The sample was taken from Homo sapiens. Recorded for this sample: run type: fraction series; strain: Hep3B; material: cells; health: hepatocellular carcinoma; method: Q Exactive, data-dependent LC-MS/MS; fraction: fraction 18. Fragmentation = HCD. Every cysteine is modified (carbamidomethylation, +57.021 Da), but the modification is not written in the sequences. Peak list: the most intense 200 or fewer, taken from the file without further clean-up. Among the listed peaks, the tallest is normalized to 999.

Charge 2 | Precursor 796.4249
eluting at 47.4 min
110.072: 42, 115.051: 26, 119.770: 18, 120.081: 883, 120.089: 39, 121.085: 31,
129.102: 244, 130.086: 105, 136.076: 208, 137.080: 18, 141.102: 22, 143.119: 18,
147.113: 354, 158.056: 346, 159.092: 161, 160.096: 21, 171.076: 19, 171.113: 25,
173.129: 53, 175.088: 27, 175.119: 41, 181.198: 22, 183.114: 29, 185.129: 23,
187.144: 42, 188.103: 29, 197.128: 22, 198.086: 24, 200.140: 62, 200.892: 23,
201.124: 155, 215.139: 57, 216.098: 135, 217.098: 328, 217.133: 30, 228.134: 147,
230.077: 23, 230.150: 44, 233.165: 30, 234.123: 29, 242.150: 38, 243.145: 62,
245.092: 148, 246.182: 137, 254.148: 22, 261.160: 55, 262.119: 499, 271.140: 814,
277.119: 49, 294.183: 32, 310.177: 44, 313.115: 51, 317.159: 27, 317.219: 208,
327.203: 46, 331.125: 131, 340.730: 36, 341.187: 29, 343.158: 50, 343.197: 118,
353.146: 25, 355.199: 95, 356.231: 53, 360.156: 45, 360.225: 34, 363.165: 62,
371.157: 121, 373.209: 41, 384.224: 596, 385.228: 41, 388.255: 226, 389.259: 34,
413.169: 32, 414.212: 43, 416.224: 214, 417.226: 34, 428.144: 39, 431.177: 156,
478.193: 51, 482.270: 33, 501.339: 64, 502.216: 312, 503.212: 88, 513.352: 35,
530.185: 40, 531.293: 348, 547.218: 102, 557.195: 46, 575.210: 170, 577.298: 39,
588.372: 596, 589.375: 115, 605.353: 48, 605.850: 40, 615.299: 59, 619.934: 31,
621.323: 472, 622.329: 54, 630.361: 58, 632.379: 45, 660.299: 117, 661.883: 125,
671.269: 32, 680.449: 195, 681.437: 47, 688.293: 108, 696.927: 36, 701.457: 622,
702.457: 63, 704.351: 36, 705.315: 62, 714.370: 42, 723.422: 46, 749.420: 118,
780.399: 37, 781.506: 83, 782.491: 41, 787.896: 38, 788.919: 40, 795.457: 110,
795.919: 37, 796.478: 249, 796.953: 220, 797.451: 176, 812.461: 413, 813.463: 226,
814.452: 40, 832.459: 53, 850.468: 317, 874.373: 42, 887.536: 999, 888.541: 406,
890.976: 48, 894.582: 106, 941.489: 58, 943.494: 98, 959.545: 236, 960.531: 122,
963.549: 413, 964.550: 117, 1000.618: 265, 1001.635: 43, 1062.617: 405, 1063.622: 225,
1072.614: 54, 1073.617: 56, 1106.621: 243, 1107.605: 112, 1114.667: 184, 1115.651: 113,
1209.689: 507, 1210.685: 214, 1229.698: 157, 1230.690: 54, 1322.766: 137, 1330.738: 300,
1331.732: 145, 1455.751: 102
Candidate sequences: {"FNTN(deam)NLWISLAAVK": "secure, 98%"}
Molecular formula: C74H114N18O21 | Calculated mass: 1590.8406 Da | Error: -3.4 ppm | Explained intensity: 38% | Cleavages seen: 12 of 13 | Protein's organism: Homo sapiens | Neutral mass: 1590.835 Da | Order not fixed by the main ion series: F1-N2
Identified fragments: imm F (120.081); imm F iso1 (121.085); y1-H2O (129.102); y1-NH3 (130.086); y1 (147.113); imm W (159.092); imm W iso1 (160.096); a2 (234.123); internal AAV (242.150); b2-NH3 (245.092); y2 (246.182); b2 (262.119); internal NTN(deam)-H2O (313.115); y3 (317.219); internal NTN(deam) (331.125); internal SLAA (343.197); b3 (363.165); y4 (388.255); y4 iso1 (389.259); internal NLW (414.212); b4 (478.193); y5 (501.339); b5-NH3 (575.210); y6 (588.372); y6 iso1 (589.375); b6-NH3 (688.293); y7 (701.457); y7 iso1 (702.457); b6 (705.315); b7-NH3 (874.373); y8 (887.536); y8 iso1 (888.541); y9 (1000.618); y10 (1114.667); y11 (1229.698); y12 (1330.738); y12 iso1 (1331.732)